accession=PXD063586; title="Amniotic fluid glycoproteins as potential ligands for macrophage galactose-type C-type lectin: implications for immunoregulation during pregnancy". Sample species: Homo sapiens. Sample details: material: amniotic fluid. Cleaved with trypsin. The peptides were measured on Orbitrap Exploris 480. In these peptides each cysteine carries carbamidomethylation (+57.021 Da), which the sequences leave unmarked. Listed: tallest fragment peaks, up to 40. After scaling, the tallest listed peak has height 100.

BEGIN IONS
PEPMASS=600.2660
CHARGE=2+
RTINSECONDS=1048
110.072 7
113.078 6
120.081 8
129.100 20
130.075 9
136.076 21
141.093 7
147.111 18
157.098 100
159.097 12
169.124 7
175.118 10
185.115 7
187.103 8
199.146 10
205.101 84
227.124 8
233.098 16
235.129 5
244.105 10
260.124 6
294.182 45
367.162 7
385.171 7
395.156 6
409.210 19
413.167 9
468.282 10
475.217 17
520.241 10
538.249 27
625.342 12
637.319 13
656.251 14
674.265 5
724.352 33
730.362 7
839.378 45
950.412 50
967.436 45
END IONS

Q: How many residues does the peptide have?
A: The peptide is 10 residues long.

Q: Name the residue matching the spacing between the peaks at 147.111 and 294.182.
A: The peaks are 147.071 apart, matching phenylalanine (F) with residue mass 147.068.

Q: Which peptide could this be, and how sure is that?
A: {"TMQDSVEDFK": "99%"}

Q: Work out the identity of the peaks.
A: 120.08 immonium F | 147.11 y1 | 205.10 a2 | 233.10 b2 | 294.18 y2 | 409.21 y3 | 475.22 y8-H2O++ | 520.24 y4-H2O | 538.25 y4 | 637.32 y5 | 724.35 y6 | 839.38 y7 | 950.41 y8-NH3 | 967.44 y8

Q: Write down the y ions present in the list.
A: y1, y2, y3, y4, y5, y6, y7 and y8.

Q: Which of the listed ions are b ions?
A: b2.

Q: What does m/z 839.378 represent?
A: The m/z 839.378 peak is y7, meaning the last 7 residues (DSVEDFK), charge 1+.

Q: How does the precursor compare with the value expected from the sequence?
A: Compared with the calculated m/z (600.2661), the error amounts to -0.1 ppm.